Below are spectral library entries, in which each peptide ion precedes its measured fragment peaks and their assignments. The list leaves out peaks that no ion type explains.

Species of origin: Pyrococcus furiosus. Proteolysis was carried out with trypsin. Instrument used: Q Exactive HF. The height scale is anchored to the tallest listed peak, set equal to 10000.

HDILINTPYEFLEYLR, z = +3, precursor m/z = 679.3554
120.081 : 5088 [immonium F];
136.076 : 1523 [immonium Y];
175.119 : 6304 [y1];
233.129 : 7139 [int(PY-CO)];
253.094 : 6187 [b2];
261.124 : 3647 [int(PY)];
293.115 : 1049 [int(YE)];
342.205 : 1031 [int(DIL)];
348.168 : 1869 [b3-H2O];
366.177 : 9541 [b3];
390.164 : 2075 [int(PYE)];
395.218 : 977 [b7-H2O^2];
451.266 : 6294 [y3];
479.262 : 10000 [b4];
564.349 : 1509 [a5];
580.309 : 6245 [y4];
592.347 : 6240 [b5];
615.313 : 1052 [y9^2];
706.393 : 5244 [b6];
789.420 : 1627 [b7-H2O];
840.462 : 7046 [y6];
952.486 : 1168 [y7-NH3];
969.503 : 7485 [y7];
1132.565 : 5674 [y8];
1229.616 : 7939 [y9]
Estimated probability: 99%

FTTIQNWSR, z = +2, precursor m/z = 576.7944
120.081 : 10000 [immonium F];
159.092 : 634 [immonium W];
175.121 : 1087 [y1];
187.144 : 2021 [int(TI-CO)];
215.141 : 808 [int(TI)];
221.129 : 4233 [a2];
231.114 : 3789 [b2-H2O];
249.123 : 1088 [b2];
262.151 : 889 [y2];
332.162 : 2001 [b3-H2O];
562.274 : 4011 [y4];
673.308 : 1315 [y5-NH3];
690.334 : 6016 [y5];
803.417 : 3391 [y6];
904.462 : 5552 [y7]
Estimated probability: 99%